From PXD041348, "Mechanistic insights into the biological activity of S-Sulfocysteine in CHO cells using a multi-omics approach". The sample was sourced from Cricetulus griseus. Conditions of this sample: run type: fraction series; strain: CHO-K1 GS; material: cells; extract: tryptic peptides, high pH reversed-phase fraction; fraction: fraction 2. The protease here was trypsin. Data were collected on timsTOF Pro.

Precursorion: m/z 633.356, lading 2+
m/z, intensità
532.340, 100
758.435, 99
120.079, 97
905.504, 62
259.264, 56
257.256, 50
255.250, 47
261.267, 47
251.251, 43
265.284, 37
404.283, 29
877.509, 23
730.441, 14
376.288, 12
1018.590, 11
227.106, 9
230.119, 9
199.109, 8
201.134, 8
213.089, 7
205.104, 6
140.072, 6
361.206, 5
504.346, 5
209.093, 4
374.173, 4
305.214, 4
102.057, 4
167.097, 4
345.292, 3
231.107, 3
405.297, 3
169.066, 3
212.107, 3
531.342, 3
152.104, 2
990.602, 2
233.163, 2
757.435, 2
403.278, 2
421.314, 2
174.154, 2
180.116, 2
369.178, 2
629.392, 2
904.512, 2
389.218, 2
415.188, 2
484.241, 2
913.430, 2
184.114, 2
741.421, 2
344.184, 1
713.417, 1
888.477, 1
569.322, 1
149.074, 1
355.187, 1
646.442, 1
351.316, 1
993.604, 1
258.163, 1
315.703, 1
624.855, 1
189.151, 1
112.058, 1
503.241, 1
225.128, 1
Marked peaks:
361.206	y3
404.283	b1
532.340	b2
629.392	b3
758.435	b4
905.504	b5
1018.590	b6
344.184	y3-17
888.477	b5-17
376.288	a1
504.346	a2
730.441	a4
877.509	a5
374.173	internal-PEF
389.218	internal-FLQ
120.079	imm(F)
305.214	cleaved tag
Suggested sequence: (+304.21)-VQPEFLQT - 95%
Modified residues: a TMTpro tag on the N-terminus
Chemical formula: C52[13C]7H93N11[15N]2O17
Intensity explained: 54%
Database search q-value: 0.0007
Species: Cricetulus griseus
Order not fixed by the main ion series: Q7-T8